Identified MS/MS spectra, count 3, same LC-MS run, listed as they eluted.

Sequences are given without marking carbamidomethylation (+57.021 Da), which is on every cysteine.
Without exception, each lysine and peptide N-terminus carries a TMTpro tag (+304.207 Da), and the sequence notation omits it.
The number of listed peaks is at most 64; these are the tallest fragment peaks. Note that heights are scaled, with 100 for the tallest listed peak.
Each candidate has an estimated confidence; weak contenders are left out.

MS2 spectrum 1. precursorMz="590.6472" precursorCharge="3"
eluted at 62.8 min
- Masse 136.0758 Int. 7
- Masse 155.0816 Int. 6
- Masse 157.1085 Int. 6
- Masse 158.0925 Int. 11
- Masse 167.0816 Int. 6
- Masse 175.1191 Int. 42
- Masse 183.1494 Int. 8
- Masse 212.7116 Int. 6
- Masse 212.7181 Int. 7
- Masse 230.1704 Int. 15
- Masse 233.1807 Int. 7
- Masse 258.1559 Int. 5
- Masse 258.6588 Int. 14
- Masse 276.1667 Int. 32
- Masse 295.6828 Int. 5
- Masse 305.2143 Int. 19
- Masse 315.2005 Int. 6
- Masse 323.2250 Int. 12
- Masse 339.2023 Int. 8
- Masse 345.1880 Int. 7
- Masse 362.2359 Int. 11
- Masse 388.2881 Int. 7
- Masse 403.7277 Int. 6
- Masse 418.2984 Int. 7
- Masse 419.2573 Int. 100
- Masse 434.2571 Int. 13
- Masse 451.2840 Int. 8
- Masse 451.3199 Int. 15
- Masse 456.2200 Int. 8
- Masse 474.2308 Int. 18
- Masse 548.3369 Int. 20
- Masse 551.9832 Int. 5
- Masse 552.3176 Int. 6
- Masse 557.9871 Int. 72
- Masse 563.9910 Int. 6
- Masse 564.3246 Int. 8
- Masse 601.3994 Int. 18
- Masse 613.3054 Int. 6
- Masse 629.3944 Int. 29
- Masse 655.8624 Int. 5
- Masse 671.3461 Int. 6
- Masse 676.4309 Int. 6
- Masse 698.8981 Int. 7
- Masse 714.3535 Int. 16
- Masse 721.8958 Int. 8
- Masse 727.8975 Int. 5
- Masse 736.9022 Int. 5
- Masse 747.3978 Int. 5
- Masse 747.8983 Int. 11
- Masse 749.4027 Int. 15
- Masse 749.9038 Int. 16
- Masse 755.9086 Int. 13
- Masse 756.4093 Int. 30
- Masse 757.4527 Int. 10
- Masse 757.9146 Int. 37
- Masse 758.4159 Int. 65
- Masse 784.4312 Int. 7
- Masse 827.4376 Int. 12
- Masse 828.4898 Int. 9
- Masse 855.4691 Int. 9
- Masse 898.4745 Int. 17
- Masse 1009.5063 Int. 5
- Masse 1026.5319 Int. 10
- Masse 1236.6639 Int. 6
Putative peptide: GGPLQALTRES[Phospho]TR (confidence 90%)
Peak identities:
- Masse 136.0758 Int. 7 (?)
- Masse 155.0816 Int. 6 (?)
- Masse 157.1085 Int. 6 (y1-H2O)
- Masse 158.0925 Int. 11 (y1-NH3)
- Masse 167.0816 Int. 6 (?)
- Masse 175.1191 Int. 42 (y1)
- Masse 183.1494 Int. 8 (?)
- Masse 212.7116 Int. 6 (?)
- Masse 212.7181 Int. 7 (?)
- Masse 230.1704 Int. 15 (?)
- Masse 233.1807 Int. 7 (?)
- Masse 258.1559 Int. 5 (y2-H2O)
- Masse 258.6588 Int. 14 (?)
- Masse 276.1667 Int. 32 (y2)
- Masse 295.6828 Int. 5 (?)
- Masse 305.2143 Int. 19 (intact tag)
- Masse 315.2005 Int. 6 (?)
- Masse 323.2250 Int. 12 (?)
- Masse 339.2023 Int. 8 (PLQ internal)
- Masse 345.1880 Int. 7 (y3-H3PO4)
- Masse 362.2359 Int. 11 (b1)
- Masse 388.2881 Int. 7 (?)
- Masse 403.7277 Int. 6 (?)
- Masse 418.2984 Int. 7 (?)
- Masse 419.2573 Int. 100 (b2)
- Masse 434.2571 Int. 13 (?)
- Masse 451.2840 Int. 8 (?)
- Masse 451.3199 Int. 15 (?)
- Masse 456.2200 Int. 8 (?)
- Masse 474.2308 Int. 18 (y4-H3PO4)
- Masse 548.3369 Int. 20 (?)
- Masse 551.9832 Int. 5 (?)
- Masse 552.3176 Int. 6 (?)
- Masse 557.9871 Int. 72 (p-H3PO4+++)
- Masse 563.9910 Int. 6 (?)
- Masse 564.3246 Int. 8 (?)
- Masse 601.3994 Int. 18 (a4)
- Masse 613.3054 Int. 6 (?)
- Masse 629.3944 Int. 29 (b4)
- Masse 655.8624 Int. 5 (?)
- Masse 671.3461 Int. 6 (?)
- Masse 676.4309 Int. 6 (?)
- Masse 698.8981 Int. 7 (b11-H3PO4++)
- Masse 714.3535 Int. 16 (?)
- Masse 721.8958 Int. 8 (?)
- Masse 727.8975 Int. 5 (?)
- Masse 736.9022 Int. 5 (?)
- Masse 747.3978 Int. 5 (?)
- Masse 747.8983 Int. 11 (?)
- Masse 749.4027 Int. 15 (?)
- Masse 749.9038 Int. 16 (?)
- Masse 755.9086 Int. 13 (?)
- Masse 756.4093 Int. 30 (?)
- Masse 757.4527 Int. 10 (b5)
- Masse 757.9146 Int. 37 (?)
- Masse 758.4159 Int. 65 (?)
- Masse 784.4312 Int. 7 (?)
- Masse 827.4376 Int. 12 (?)
- Masse 828.4898 Int. 9 (b6)
- Masse 855.4691 Int. 9 (?)
- Masse 898.4745 Int. 17 (?)
- Masse 1009.5063 Int. 5 (?)
- Masse 1026.5319 Int. 10 (?)
- Masse 1236.6639 Int. 6 (?)

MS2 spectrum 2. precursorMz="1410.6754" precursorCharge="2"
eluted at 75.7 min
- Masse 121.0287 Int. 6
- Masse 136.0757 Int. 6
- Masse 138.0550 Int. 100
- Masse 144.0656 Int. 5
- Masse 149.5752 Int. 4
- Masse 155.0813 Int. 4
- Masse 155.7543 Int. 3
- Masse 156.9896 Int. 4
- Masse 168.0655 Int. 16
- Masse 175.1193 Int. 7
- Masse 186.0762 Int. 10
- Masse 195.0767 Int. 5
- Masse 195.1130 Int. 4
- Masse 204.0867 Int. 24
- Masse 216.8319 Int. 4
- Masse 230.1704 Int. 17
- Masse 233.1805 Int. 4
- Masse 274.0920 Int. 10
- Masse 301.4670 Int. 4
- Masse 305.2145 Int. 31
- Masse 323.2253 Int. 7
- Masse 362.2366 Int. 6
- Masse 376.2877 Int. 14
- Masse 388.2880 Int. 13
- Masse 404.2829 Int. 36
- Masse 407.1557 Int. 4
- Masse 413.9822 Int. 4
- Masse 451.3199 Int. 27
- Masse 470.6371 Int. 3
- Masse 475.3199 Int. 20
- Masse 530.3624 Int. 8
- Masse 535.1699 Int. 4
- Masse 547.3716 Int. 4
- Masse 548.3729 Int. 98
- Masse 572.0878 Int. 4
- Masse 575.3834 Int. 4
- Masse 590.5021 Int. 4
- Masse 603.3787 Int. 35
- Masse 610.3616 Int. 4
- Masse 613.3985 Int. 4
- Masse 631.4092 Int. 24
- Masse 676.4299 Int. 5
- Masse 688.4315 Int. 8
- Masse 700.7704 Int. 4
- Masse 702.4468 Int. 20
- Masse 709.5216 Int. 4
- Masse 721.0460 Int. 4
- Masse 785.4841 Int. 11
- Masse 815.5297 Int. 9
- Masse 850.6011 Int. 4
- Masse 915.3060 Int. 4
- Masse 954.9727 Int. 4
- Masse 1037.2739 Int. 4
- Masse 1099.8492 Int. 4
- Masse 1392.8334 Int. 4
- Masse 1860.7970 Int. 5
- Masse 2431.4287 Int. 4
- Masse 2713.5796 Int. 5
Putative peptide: VAQVLSCEGEDEDEAPGT[Phospho]PK with an M+1 precursor (confidence 90%)
Peak identities:
- Masse 121.0287 Int. 6 (?)
- Masse 136.0757 Int. 6 (?)
- Masse 138.0550 Int. 100 (?)
- Masse 144.0656 Int. 5 (?)
- Masse 149.5752 Int. 4 (?)
- Masse 155.0813 Int. 4 (PG internal)
- Masse 155.7543 Int. 3 (?)
- Masse 156.9896 Int. 4 (?)
- Masse 168.0655 Int. 16 (?)
- Masse 175.1193 Int. 7 (?)
- Masse 186.0762 Int. 10 (?)
- Masse 195.0767 Int. 5 (?)
- Masse 195.1130 Int. 4 (?)
- Masse 204.0867 Int. 24 (?)
- Masse 216.8319 Int. 4 (?)
- Masse 230.1704 Int. 17 (?)
- Masse 233.1805 Int. 4 (?)
- Masse 274.0920 Int. 10 (?)
- Masse 301.4670 Int. 4 (?)
- Masse 305.2145 Int. 31 (intact tag)
- Masse 323.2253 Int. 7 (?)
- Masse 362.2366 Int. 6 (?)
- Masse 376.2877 Int. 14 (a1)
- Masse 388.2880 Int. 13 (?)
- Masse 404.2829 Int. 36 (b1)
- Masse 407.1557 Int. 4 (?)
- Masse 413.9822 Int. 4 (?)
- Masse 451.3199 Int. 27 (y1)
- Masse 470.6371 Int. 3 (?)
- Masse 475.3199 Int. 20 (b2)
- Masse 530.3624 Int. 8 (y2-H2O)
- Masse 535.1699 Int. 4 (?)
- Masse 547.3716 Int. 4 (?)
- Masse 548.3729 Int. 98 (y2)
- Masse 572.0878 Int. 4 (?)
- Masse 575.3834 Int. 4 (a3)
- Masse 590.5021 Int. 4 (?)
- Masse 603.3787 Int. 35 (b3)
- Masse 610.3616 Int. 4 (?)
- Masse 613.3985 Int. 4 (?)
- Masse 631.4092 Int. 24 (y3-H3PO4)
- Masse 676.4299 Int. 5 (?)
- Masse 688.4315 Int. 8 (y4-H3PO4)
- Masse 700.7704 Int. 4 (?)
- Masse 702.4468 Int. 20 (b4)
- Masse 709.5216 Int. 4 (?)
- Masse 721.0460 Int. 4 (?)
- Masse 785.4841 Int. 11 (y5-H3PO4)
- Masse 815.5297 Int. 9 (b5)
- Masse 850.6011 Int. 4 (?)
- Masse 915.3060 Int. 4 (?)
- Masse 954.9727 Int. 4 (?)
- Masse 1037.2739 Int. 4 (?)
- Masse 1099.8492 Int. 4 (?)
- Masse 1392.8334 Int. 4 (?)
- Masse 1860.7970 Int. 5 (?)
- Masse 2431.4287 Int. 4 (?)
- Masse 2713.5796 Int. 5 (?)

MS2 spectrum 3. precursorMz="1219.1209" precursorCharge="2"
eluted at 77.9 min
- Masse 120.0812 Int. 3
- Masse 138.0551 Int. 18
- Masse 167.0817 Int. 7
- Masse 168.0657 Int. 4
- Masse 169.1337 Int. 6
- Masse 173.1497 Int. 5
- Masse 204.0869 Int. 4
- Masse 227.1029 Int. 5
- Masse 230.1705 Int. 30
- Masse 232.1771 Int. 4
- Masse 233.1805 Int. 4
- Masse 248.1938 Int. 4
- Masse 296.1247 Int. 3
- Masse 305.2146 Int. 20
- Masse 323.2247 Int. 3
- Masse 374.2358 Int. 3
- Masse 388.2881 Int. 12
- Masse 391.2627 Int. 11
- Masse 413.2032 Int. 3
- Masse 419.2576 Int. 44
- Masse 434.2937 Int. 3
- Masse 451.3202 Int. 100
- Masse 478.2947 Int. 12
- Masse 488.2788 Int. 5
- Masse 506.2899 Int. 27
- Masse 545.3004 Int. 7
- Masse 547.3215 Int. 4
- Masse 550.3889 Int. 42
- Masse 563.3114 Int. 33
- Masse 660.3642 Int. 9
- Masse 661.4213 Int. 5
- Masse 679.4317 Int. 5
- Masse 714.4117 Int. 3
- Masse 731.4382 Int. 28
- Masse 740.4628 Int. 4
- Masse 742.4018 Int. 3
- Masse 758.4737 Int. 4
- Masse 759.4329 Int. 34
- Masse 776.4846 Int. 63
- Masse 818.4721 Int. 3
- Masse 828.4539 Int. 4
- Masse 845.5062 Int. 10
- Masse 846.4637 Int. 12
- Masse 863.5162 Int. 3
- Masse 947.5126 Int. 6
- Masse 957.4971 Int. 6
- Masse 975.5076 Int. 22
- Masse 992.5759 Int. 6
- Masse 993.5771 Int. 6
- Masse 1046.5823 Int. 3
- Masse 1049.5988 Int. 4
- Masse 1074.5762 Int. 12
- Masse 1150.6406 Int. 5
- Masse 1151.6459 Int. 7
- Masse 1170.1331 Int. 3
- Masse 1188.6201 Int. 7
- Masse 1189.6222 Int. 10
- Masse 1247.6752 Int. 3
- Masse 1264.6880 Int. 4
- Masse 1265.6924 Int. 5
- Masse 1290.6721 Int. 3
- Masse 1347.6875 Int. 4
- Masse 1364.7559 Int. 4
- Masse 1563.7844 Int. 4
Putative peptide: NSGPVSEVNTGFS[Phospho]PEVK with an M+1 precursor (confidence 99%)
Peak identities:
- Masse 120.0812 Int. 3 (immonium F)
- Masse 138.0551 Int. 18 (?)
- Masse 167.0817 Int. 7 (?)
- Masse 168.0657 Int. 4 (?)
- Masse 169.1337 Int. 6 (?)
- Masse 173.1497 Int. 5 (?)
- Masse 204.0869 Int. 4 (?)
- Masse 227.1029 Int. 5 (PE internal)
- Masse 230.1705 Int. 30 (?)
- Masse 232.1771 Int. 4 (?)
- Masse 233.1805 Int. 4 (?)
- Masse 248.1938 Int. 4 (?)
- Masse 296.1247 Int. 3 (?)
- Masse 305.2146 Int. 20 (intact tag)
- Masse 323.2247 Int. 3 (?)
- Masse 374.2358 Int. 3 (?)
- Masse 388.2881 Int. 12 (?)
- Masse 391.2627 Int. 11 (a1)
- Masse 413.2032 Int. 3 (PVSE internal)
- Masse 419.2576 Int. 44 (b1)
- Masse 434.2937 Int. 3 (y1-NH3)
- Masse 451.3202 Int. 100 (y1)
- Masse 478.2947 Int. 12 (a2)
- Masse 488.2788 Int. 5 (b2-H2O)
- Masse 506.2899 Int. 27 (b2)
- Masse 545.3004 Int. 7 (b3-H2O)
- Masse 547.3215 Int. 4 (?)
- Masse 550.3889 Int. 42 (y2)
- Masse 563.3114 Int. 33 (b3)
- Masse 660.3642 Int. 9 (b4)
- Masse 661.4213 Int. 5 (y3-H2O)
- Masse 679.4317 Int. 5 (y3)
- Masse 714.4117 Int. 3 (?)
- Masse 731.4382 Int. 28 (a5)
- Masse 740.4628 Int. 4 (?)
- Masse 742.4018 Int. 3 (b5-NH3)
- Masse 758.4737 Int. 4 (y4-H2O)
- Masse 759.4329 Int. 34 (b5)
- Masse 776.4846 Int. 63 (y4)
- Masse 818.4721 Int. 3 (a6)
- Masse 828.4539 Int. 4 (b6-H2O)
- Masse 845.5062 Int. 10 (y5-H3PO4)
- Masse 846.4637 Int. 12 (b6)
- Masse 863.5162 Int. 3 (?)
- Masse 947.5126 Int. 6 (a7)
- Masse 957.4971 Int. 6 (b7-H2O)
- Masse 975.5076 Int. 22 (b7)
- Masse 992.5759 Int. 6 (y6-H3PO4)
- Masse 993.5771 Int. 6 (y6-H3PO4 isotope)
- Masse 1046.5823 Int. 3 (a8)
- Masse 1049.5988 Int. 4 (y7-H3PO4)
- Masse 1074.5762 Int. 12 (b8)
- Masse 1150.6406 Int. 5 (y8-H3PO4)
- Masse 1151.6459 Int. 7 (y8-H3PO4 isotope)
- Masse 1170.1331 Int. 3 (?)
- Masse 1188.6201 Int. 7 (b9)
- Masse 1189.6222 Int. 10 (b9 isotope)
- Masse 1247.6752 Int. 3 (?)
- Masse 1264.6880 Int. 4 (y9-H3PO4)
- Masse 1265.6924 Int. 5 (y9-H3PO4 isotope)
- Masse 1290.6721 Int. 3 (?)
- Masse 1347.6875 Int. 4 (?)
- Masse 1364.7559 Int. 4 (?)
- Masse 1563.7844 Int. 4 (?)

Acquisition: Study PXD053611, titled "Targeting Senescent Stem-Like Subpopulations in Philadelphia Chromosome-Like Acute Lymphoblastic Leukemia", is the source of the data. Source species: Mus musculus. Cells were lysed, digested, desalted and labelled with TMT16, then pooled. The pool was separated by high-pH HPLC into 40 fractions concatenated to 20. Phosphopeptides were enriched with TiO2 and analysed on a Q Exactive HF. Sample details: run type: fraction series; material: leukemia cells from xenograft; health: CRLF2-rearranged Ph-like B-cell acute lymphoblastic leukemia; treatment: ruxolitinib in vivo; extract: TiO2 phosphopeptide enrichment; mixed channels: ruxolitinib 0, 3, 7, 28, 56 days in two xenograft models; fraction: 17. The digestion used trypsin. Instrument: Q Exactive HF, HCD.